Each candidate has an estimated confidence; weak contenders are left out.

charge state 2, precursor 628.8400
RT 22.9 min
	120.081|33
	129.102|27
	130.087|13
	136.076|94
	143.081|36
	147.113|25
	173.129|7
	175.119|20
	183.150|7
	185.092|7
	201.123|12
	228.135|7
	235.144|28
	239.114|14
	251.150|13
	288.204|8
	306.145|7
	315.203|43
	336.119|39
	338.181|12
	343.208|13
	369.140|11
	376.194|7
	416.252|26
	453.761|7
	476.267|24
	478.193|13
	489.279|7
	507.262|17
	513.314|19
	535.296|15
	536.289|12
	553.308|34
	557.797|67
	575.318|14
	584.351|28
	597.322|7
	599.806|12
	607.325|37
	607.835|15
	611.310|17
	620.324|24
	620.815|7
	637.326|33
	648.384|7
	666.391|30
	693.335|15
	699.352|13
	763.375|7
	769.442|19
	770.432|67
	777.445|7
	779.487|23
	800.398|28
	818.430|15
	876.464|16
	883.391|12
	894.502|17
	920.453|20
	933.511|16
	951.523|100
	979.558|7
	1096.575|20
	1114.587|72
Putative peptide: (carb)-VYGDIIHTPAK [0.90]
Elemental formula: C57H89N15O17; Calculated monoisotopic mass: 1255.6561 Da; Source protein: Succinate-semialdehyde dehydrogenase, mitochondrial (ALDH5A1, P51649); Location: 174-184; Measured neutral mass: 1255.665 Da; Order not fixed by the main ion series: P9-A10
Annotation:
951.523: y9
136.076: imm. Y
1114.587: y10
557.797: y10++
315.203: y3
336.119: internal-YGD
143.081: b1
553.308: y5
666.391: y6
129.102: y1-H2O
416.252: y4
147.113: y1
620.324: prec-NH3++
476.267: y9++
1096.575: y10-H2O
894.502: y8
933.511: y9-H2O
535.296: y5-H2O
239.114: internal-HT
478.193: b4
251.150: internal-IH
130.087: y1-NH3
201.123: y2-NH3
306.145: b2
648.384: y6-H2O

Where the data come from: Sample origin: Homo sapiens. Recorded for this sample: run type: fraction series; strain: HEK293; material: cells; fraction: 08. The proteins had been digested by trypsin. Precursor fragmentation: HCD.